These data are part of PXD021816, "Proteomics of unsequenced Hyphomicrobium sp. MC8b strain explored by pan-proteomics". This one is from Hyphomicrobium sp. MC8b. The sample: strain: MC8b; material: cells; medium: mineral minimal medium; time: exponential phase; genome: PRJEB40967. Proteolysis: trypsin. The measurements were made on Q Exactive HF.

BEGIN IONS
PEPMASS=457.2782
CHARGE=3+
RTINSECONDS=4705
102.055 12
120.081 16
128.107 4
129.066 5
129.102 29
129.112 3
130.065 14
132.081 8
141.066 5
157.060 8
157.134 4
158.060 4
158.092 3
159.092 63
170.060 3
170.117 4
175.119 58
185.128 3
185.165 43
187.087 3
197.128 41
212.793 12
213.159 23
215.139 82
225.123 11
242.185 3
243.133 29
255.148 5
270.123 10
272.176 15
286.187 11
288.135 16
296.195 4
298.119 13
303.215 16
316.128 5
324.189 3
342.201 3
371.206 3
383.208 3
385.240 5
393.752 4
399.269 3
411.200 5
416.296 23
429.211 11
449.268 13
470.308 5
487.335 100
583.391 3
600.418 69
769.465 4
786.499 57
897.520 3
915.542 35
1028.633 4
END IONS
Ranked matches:
  ELVLEWIALKR - very high
PTMs: none
Theoretical neutral mass: 1368.8129 Da
Matched intensity: 80%
Cleavages seen: 9 of 10
Source protein: Uncharacterized conserved protein, heparinase superfamily (SAMN04488557_3487, A0A1I7NTV8)
Precursor neutral mass: 1368.813 Da
Ions assigned:
175.119	y1 +R
303.215	y2 +K
416.296	y3 +L
487.335	y4 +A
600.418	y5 +I
786.499	y6 +W
393.752	y6^2+
915.542	y7 +E
1028.633	y8 +L
243.133	b2 +EL
342.201	b3 +V
158.092	y1-17
286.187	y2-17
399.269	y3-17
470.308	y4-17
583.391	y5-17
769.465	y6-17
385.240	y6-17^2+
897.520	y7-18
449.268	y7-18^2+
225.123	b2-18
324.189	b3-18
102.055	a1
215.139	a2
157.134	IA-28 internal
185.128	IA internal
185.165	LV-28 internal
213.159	LV internal
242.185	LK internal
288.135	EW-28 internal
298.119	EW-18 internal
316.128	EW internal
371.206	WIA internal
411.200	LEW-18 internal
429.211	LEW internal
129.112	imm R
159.092	imm W